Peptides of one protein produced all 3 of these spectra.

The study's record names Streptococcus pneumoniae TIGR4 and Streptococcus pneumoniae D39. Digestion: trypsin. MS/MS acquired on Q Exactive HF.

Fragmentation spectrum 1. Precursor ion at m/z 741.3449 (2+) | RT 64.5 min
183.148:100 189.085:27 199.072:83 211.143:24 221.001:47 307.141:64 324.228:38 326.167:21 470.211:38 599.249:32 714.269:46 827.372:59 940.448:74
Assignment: DTDPILLDEYC[Carbamidomethyl]K
Match confidence: firm
Peak labels:
m/z 307.141: y2
m/z 470.211: y3
m/z 599.249: y4
m/z 714.269: y5
m/z 827.372: y6
m/z 940.448: y7
m/z 199.072: b2-H2O
m/z 189.085: a2
m/z 183.148: internal PI-CO
m/z 211.143: internal PI
m/z 324.228: internal PIL

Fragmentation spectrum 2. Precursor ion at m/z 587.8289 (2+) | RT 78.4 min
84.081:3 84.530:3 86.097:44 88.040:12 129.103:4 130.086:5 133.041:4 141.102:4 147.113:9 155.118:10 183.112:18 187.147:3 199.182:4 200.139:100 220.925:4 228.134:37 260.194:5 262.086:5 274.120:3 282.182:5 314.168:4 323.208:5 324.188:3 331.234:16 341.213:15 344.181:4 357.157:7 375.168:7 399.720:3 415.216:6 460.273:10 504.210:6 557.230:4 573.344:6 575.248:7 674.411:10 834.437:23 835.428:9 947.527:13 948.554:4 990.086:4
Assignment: NLIC[Carbamidomethyl]TLEALK
Match confidence: firm
Peak labels:
m/z 147.113: y1
m/z 260.194: y2
m/z 331.234: y3
m/z 460.273: y4
m/z 674.411: y6
m/z 834.437: y7
m/z 947.527: y8
m/z 228.134: b2
m/z 341.213: b3
m/z 129.103: y1-H2O
m/z 130.086: y1-NH3
m/z 323.208: b3-H2O
m/z 324.188: b3-NH3
m/z 200.139: a2
m/z 262.086: internal C[Carbamidomethyl]T
m/z 274.120: internal IC[Carbamidomethyl]
m/z 314.168: internal LEA
m/z 344.181: internal TLE
m/z 357.157: internal IC[Carbamidomethyl]T-H2O
m/z 375.168: internal IC[Carbamidomethyl]T
m/z 415.216: internal TLEA
m/z 504.210: internal C[Carbamidomethyl]TLE
m/z 84.081: K-NH3 immonium
m/z 86.097: L/I immonium
m/z 133.041: C(cam) immonium

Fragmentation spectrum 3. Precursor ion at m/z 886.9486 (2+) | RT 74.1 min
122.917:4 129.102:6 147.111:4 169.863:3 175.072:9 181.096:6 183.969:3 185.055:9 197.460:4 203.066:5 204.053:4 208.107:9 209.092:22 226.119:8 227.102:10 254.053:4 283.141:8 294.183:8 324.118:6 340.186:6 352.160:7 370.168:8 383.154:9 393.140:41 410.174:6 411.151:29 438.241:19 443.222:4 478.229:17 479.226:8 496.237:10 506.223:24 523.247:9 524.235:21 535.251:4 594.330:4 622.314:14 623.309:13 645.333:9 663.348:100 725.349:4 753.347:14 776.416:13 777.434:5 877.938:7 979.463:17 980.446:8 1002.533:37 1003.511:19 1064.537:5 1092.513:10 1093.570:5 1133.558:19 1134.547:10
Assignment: QPDSLVMPEIPQGSFK
Match confidence: firm
Peak labels:
m/z 147.111: y1
m/z 294.183: y2
m/z 438.241: y4
m/z 663.348: y6
m/z 776.416: y7
m/z 1002.533: y9
m/z 1133.558: y10
m/z 226.119: b2
m/z 129.102: y1-H2O
m/z 645.333: y6-H2O
m/z 208.107: b2-H2O
m/z 209.092: b2-NH3
m/z 324.118: b3-NH3
m/z 410.174: b4-H2O
m/z 411.151: b4-NH3
m/z 523.247: b5-H2O
m/z 524.235: b5-NH3
m/z 622.314: b6-H2O
m/z 623.309: b6-NH3
m/z 753.347: b7-H2O
m/z 979.463: b9-H2O
m/z 980.446: b9-NH3
m/z 877.938: precursor-H2O 2+
m/z 175.072: internal DS-CO
m/z 185.055: internal DS-H2O
m/z 203.066: internal DS
m/z 227.102: internal PE
m/z 283.141: internal PQG
m/z 340.186: internal PEI

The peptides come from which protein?
Capsular polysaccharide biosynthesis protein Cps4K (cps4K, A0A0H2UNG2, Streptococcus pneumoniae).

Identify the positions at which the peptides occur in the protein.
NLICTLEALK (17-26), DTDPILLDEYCK (47-58), QPDSLVMPEIPQGSFK (248-263).

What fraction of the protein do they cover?
covered=38; length=409 residues; coverage=9%